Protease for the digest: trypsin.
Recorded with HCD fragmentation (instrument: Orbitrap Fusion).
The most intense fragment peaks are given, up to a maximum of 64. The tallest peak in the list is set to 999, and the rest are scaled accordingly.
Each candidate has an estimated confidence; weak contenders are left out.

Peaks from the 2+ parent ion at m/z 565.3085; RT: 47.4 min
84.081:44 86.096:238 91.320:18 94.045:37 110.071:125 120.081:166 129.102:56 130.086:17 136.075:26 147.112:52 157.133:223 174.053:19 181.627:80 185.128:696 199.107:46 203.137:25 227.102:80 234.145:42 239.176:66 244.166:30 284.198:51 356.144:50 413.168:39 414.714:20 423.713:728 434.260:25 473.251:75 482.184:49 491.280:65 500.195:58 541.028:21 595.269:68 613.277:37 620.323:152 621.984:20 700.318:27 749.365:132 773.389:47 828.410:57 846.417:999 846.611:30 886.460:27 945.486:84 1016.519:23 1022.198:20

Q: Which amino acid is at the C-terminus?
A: K, lysine.

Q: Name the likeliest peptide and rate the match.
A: {"LAVPEEGSISK": "secure"}

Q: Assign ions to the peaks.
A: y8 846.417; y8 2+ 423.713; b2 185.128; immonium L/I 86.096; a2 157.133; y6 620.323; y7 749.365; y9 945.486; int(PE) 227.102; y9 2+ 473.251; y5 491.280; int(PEEGS) 500.195; y8-H2O 828.410; y1-H2O 129.102; y1 147.112; b3 284.198; int(PEE) 356.144; int(PE-CO) 199.107; immonium K-NH3 84.081; y2 234.145; int(PEEG) 413.168; int(PEEGSI) 613.277; y4 434.260; y10 1016.519; y1-NH3 130.086

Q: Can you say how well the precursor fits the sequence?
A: By calculation the m/z is 565.3086, which means an error of -0.2 ppm.

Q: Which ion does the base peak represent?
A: The peak at m/z 846.417 is y8: the last 8 residues (PEEGSISK), charge 1+.

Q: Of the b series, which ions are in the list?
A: b2 and b3.